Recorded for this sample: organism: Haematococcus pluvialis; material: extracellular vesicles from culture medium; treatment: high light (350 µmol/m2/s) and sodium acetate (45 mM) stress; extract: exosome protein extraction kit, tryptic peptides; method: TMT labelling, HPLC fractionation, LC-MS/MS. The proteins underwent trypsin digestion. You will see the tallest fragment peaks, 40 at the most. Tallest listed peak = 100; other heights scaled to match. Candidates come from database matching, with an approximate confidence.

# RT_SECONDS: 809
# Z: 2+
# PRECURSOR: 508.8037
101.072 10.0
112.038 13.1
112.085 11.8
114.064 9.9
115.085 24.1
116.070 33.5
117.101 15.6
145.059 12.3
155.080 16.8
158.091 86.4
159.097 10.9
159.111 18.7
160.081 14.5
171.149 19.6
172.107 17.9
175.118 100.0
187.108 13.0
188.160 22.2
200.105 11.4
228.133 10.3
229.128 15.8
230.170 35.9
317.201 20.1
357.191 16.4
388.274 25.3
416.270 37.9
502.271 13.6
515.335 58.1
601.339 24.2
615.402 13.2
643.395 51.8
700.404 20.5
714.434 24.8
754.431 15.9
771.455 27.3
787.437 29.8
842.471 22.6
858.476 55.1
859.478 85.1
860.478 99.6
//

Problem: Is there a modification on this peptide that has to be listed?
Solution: Yes. On the peptide: a TMT 6/10/11-plex tag on the N-terminus.

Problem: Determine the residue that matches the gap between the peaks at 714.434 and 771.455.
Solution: Observed difference: 57.021. Matching residue: glycine (G). Residue mass: 57.021.

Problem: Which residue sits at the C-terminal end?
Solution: R (arginine).

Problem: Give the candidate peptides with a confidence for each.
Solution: (tmt)-SVVQAGAR - 99%

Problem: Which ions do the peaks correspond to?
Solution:
ion	m/z
imm. Q	101.072
y1-NH3	158.091
y1	175.118
internal VQ	228.133
y2-NH3	229.128
cleaved tag	230.170
b1	317.201
y4-NH3	357.191
a2	388.274
b2	416.270
y5	502.271
b3	515.335
y6	601.339
a4	615.402
b4	643.395
y7	700.404
b5	714.434
b6-NH3	754.431
b6	771.455

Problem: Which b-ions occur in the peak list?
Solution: b1, b2, b3, b4, b5 and b6.

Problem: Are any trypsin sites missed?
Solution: None.